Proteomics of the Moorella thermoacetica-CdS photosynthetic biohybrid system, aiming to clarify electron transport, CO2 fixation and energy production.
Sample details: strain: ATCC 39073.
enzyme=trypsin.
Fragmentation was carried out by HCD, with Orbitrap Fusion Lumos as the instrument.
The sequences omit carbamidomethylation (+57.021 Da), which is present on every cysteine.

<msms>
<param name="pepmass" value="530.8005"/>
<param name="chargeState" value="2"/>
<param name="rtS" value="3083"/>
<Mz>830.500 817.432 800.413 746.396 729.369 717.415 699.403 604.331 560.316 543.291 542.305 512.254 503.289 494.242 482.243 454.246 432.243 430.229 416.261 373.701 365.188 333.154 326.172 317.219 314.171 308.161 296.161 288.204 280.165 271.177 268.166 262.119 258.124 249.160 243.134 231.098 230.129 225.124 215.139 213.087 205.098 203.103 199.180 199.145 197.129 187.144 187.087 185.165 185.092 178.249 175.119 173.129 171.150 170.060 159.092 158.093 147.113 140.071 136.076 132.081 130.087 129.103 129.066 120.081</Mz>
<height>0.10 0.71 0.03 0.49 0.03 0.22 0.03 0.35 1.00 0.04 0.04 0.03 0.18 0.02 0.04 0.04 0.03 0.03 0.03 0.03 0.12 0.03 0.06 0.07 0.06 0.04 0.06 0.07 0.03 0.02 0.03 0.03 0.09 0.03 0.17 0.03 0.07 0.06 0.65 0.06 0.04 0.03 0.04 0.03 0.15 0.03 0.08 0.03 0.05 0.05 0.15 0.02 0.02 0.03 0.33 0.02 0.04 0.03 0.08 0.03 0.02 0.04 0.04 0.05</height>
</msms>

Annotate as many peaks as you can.
- 147.113: y1
- 317.219: y3
- 432.243: y4
- 604.331: y6
- 717.415: y7
- 830.500: y8
- 231.098: b2
- 129.103: y1-18
- 130.087: y1-17
- 699.403: y7-18
- 213.087: b2-18
- 326.172: b3-18
- 203.103: a2

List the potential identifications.
ETLLTAN[+0.9840]GLK (prob. 99%)

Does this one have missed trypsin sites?
Zero missed sites.

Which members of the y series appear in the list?
y1, y3, y4, y6, y7 and y8.

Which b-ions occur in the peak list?
b2.

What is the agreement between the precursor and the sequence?
The error is +5.0 ppm, given a calculated m/z of 530.7979.